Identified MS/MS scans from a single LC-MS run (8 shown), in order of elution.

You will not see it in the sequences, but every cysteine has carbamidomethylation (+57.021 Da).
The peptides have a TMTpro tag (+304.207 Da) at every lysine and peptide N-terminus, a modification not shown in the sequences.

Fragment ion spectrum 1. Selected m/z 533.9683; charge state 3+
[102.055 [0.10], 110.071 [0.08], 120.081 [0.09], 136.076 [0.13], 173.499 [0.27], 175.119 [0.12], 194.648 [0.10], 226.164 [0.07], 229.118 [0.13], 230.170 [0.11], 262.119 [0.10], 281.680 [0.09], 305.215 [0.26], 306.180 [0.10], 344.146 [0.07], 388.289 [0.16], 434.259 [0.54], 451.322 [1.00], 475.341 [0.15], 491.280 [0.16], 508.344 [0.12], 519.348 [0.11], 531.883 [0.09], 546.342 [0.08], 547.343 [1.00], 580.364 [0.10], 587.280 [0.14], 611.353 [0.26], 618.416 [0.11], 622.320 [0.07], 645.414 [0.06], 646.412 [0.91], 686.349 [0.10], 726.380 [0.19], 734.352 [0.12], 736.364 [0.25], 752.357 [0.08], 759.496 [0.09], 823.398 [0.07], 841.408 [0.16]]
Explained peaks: 451.322 (y1 +K), 226.164 (y1++), 611.353 (y2 +C), 306.180 (y2++), 726.380 (y3 +N(+0.98)), 841.408 (y4 +D), 434.259 (b1 +E), 547.343 (b2 +L), 646.412 (b3 +V), 759.496 (b4 +L), 823.398 (y4-H2O), 519.348 (a2), 618.416 (a3), 229.118 (int(LD)), 344.146 (int(LDN(+0.98))), 102.055 (immonium E), 305.215 (whole tag)
Candidate: ELVLDN(+0.98)CK (0.99)
Chemical formula: C57[13C]14H120N12[15N]4O22S | Calculated mass: 1598.8835 Da | Measured neutral mass: 1598.883 Da

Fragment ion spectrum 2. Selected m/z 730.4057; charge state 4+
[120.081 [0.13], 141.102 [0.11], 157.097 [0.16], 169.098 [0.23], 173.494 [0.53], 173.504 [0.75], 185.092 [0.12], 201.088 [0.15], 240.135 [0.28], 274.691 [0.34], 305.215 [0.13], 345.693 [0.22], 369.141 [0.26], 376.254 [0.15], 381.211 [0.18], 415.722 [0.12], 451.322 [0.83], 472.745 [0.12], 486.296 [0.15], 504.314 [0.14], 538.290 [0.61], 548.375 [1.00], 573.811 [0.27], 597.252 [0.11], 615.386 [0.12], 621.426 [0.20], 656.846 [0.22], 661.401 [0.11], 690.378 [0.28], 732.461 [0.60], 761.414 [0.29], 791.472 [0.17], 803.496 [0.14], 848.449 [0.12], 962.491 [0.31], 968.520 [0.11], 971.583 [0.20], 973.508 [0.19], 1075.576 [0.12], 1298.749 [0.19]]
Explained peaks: 451.322 (y1 +K), 548.375 (y2 +P), 274.691 (y2++), 732.461 (y4 +PS), 803.496 (y5 +A), 971.583 (y7 +PA), 486.296 (y7++), 376.254 (b1 +A), 504.314 (b2 +Q), 690.378 (b4 +GE), 761.414 (b5 +A), 848.449 (b6 +S), 962.491 (b7 +N), 1075.576 (b8 +L), 141.102 (int(AP-CO)), 157.097 (int(PS-CO)), 169.098 (int(AP)), 185.092 (int(PS)), 201.088 (int(EA)), 240.135 (int(APA)), 305.215 (whole tag)
Candidate: AQGEASNLATTVAEEVAPAAPSPK picked at isotope +1 (0.99)
Chemical formula: C114[13C]14H211N29[15N]4O43 | Calculated mass: 2916.5690 Da | Measured neutral mass: 2917.594 Da (M+1 peak)

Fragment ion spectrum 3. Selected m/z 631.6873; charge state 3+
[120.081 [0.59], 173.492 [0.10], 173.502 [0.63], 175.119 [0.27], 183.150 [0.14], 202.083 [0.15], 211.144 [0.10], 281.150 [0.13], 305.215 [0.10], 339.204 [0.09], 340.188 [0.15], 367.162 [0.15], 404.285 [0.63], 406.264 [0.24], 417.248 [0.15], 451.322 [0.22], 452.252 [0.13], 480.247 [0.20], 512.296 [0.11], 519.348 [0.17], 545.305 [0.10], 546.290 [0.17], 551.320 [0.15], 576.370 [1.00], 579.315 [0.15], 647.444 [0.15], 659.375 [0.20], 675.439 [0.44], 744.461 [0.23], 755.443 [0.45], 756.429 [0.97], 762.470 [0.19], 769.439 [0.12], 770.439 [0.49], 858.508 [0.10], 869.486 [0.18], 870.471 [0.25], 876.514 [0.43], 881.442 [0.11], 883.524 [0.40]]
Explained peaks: 175.119 (y1 +R), 417.248 (y3 +IE), 546.290 (y4 +Q(+0.98)), 659.375 (y5 +L), 756.429 (y6 +P), 870.471 (y7 +N), 406.264 (b1 +T), 519.348 (b2 +I), 576.370 (b3 +G), 675.439 (b4 +V), 762.470 (b5 +S), 876.514 (b6 +N), 744.461 (b5-H2O), 858.508 (b6-H2O), 647.444 (a4), 183.150 (int(PL-CO)), 202.083 (int(SN)), 211.144 (int(PL)), 340.188 (int(PLQ(+0.98))), 120.081 (immonium F), 305.215 (whole tag)
Candidate: TIGVSNFNPLQ(+0.98)IER (0.90); or TIGVSNFN(+0.98)PLQIER (0.05)
These differ only in where the modification sits.
Chemical formula: C78[13C]7H138N20[15N]2O26 | Calculated mass: 1892.0328 Da | Measured neutral mass: 1892.040 Da

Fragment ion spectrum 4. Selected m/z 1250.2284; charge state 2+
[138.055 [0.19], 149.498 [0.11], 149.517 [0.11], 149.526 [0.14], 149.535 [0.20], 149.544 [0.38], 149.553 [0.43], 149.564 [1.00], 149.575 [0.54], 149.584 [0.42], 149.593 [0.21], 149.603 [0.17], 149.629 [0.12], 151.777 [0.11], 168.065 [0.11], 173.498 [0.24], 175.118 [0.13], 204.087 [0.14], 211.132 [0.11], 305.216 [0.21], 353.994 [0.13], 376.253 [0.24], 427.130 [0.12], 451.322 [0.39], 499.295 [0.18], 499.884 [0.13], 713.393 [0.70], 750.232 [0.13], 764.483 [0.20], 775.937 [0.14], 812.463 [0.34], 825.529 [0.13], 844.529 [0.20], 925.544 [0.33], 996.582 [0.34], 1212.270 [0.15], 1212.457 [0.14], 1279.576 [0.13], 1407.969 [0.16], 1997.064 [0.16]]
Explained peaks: 451.322 (y1 +K), 764.483 (y4 +ALE), 499.295 (b2 +GH), 713.393 (b4 +VD), 812.463 (b5 +V), 925.544 (b6 +L), 996.582 (b7 +A), 775.937 (b12++), 305.216 (whole tag)
Candidate: GHVDVLAPTVQELAALEK picked at isotope +1 (0.90)
Chemical formula: C100[13C]14H190N24[15N]4O33 | Calculated mass: 2497.4401 Da | Measured neutral mass: 2498.442 Da (M+1 peak)

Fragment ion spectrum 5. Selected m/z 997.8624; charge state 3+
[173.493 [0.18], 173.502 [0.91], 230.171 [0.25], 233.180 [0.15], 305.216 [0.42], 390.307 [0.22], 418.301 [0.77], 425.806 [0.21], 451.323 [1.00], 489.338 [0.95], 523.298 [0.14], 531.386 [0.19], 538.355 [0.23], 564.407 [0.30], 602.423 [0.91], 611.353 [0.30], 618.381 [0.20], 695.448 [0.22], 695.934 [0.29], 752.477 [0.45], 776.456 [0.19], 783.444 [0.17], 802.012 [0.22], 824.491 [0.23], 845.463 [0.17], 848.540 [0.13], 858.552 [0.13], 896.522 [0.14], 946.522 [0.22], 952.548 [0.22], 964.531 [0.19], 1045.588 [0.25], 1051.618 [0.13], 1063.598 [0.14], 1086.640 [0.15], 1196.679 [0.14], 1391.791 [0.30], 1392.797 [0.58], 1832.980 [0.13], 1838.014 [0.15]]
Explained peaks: 451.323 (y1 +K), 564.407 (y2 +L), 695.448 (y3 +M), 824.491 (y4 +E), 952.548 (y5 +Q), 1051.618 (y6 +V), 489.338 (b2 +AI), 618.381 (b3 +E), 776.456 (b5 +AS), 964.531 (b7 +ST), 1063.598 (b8 +V), 946.522 (b7-H2O), 1045.588 (b8-H2O), 305.216 (whole tag)
Candidate: AIEASSTVGQTAENFEVQEMLK picked at isotope +1 (0.95)
Chemical formula: C117[13C]14H214N28[15N]4O44S | Calculated mass: 2989.5563 Da | Measured neutral mass: 2990.565 Da (M+1 peak)

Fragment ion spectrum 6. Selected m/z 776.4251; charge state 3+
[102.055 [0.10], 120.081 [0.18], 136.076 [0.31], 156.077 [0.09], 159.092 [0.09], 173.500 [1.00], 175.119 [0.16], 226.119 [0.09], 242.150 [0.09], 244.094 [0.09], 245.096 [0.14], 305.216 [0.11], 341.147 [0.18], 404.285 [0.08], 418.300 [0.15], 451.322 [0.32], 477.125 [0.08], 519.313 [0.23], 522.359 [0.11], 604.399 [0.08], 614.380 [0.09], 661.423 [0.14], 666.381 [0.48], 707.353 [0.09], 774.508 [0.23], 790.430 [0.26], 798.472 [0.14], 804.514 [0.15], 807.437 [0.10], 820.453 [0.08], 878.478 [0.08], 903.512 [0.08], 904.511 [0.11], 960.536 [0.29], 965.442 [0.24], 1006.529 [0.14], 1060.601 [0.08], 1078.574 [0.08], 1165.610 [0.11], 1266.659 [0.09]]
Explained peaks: 175.119 (y1 +R), 807.437 (y6), 878.478 (y7 +A), 1006.529 (y8 +Q), 418.300 (b1 +L), 790.430 (b4 +QED), 903.512 (b5 +L), 960.536 (b6 +G), 102.055 (immonium E), 136.076 (immonium Y), 305.216 (whole tag), 904.511 (b5 M+1)
Candidate: LQEDLGVTSAQALQYLDR picked at isotope +3 (0.90)
Chemical formula: C95[13C]7H167N25[15N]2O34 | Calculated mass: 2323.2344 Da | Measured neutral mass: 2326.253 Da (M+3 peak)

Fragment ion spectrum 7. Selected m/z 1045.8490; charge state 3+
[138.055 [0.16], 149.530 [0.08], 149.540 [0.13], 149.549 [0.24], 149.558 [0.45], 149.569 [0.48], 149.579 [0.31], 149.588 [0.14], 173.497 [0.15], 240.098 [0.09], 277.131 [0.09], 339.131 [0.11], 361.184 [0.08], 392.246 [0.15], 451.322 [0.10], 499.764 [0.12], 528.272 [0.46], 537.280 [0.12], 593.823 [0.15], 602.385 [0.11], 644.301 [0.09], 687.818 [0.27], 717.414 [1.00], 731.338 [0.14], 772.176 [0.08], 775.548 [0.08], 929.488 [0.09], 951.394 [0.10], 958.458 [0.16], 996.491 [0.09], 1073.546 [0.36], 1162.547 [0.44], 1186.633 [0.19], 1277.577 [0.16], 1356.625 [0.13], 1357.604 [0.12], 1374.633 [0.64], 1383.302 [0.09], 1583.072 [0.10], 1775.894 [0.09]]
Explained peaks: 361.184 (y3 +GER), 644.301 (y6 +GPE), 731.338 (y7 +S), 958.458 (y10 +GGL), 1162.547 (y12 +GF), 1277.577 (y13 +N(+0.98)), 1374.633 (y14 +P), 687.818 (y14++), 392.246 (b1 +S), 602.385 (b3 +PL), 717.414 (b4 +D), 929.488 (b6 +PD), 1073.546 (b8 +SG), 1186.633 (b9 +L), 1356.625 (y14-H2O), 1357.604 (y14-NH3)
Candidate: SPLDPDSGLLSCTLPN(+0.98)GFGGLSGPEGER picked at isotope +1 (0.90)
Chemical formula: C128[13C]7H213N33[15N]2O48S | Calculated mass: 3133.5198 Da | Measured neutral mass: 3134.525 Da (M+1 peak)

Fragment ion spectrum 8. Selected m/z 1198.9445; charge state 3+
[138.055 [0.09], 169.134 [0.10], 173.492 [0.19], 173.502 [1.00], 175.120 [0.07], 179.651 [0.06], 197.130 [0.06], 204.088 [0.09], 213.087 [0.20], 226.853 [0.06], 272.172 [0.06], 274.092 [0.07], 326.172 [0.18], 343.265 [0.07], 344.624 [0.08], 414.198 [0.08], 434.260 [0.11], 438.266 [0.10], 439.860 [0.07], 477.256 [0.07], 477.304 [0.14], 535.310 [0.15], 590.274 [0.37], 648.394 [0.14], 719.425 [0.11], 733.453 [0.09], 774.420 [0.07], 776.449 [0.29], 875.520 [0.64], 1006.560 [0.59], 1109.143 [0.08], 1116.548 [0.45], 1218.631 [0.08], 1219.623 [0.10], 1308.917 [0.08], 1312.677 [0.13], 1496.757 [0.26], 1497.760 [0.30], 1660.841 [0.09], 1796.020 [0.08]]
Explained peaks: 175.120 (y1 +R), 590.274 (y5), 1116.548 (y10), 1312.677 (y12 +PV), 1496.757 (y14 +PS), 434.260 (b1 +E), 535.310 (b2 +T), 648.394 (b3 +I), 719.425 (b4 +A), 776.449 (b5 +G), 875.520 (b6 +V), 1006.560 (b7 +M), 1218.631 (b9 +PD), 169.134 (int(PV-CO)), 197.130 (int(PV)), 213.087 (int(PD)), 326.172 (int(PDL)), 414.198 (int(PTSQ)), 1497.760 (y14 M+1)
Candidate: ETIAGVMPDLLSSDLSYPSPVPTSQLPSACR picked at isotope +2 (0.90)
Chemical formula: C150[13C]7H255N37[15N]2O52S2 | Calculated mass: 3591.8125 Da | Measured neutral mass: 3593.812 Da (M+2 peak)

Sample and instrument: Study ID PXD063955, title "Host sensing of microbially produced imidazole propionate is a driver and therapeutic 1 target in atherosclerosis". Species of origin: Mus musculus. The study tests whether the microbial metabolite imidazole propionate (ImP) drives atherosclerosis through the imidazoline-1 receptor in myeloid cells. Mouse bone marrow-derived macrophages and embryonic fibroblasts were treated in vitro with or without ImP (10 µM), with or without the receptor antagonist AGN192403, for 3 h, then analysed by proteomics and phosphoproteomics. The proteins were cleaved with trypsin. Spectra were acquired by HCD fragmentation; the instrument was Orbitrap Fusion.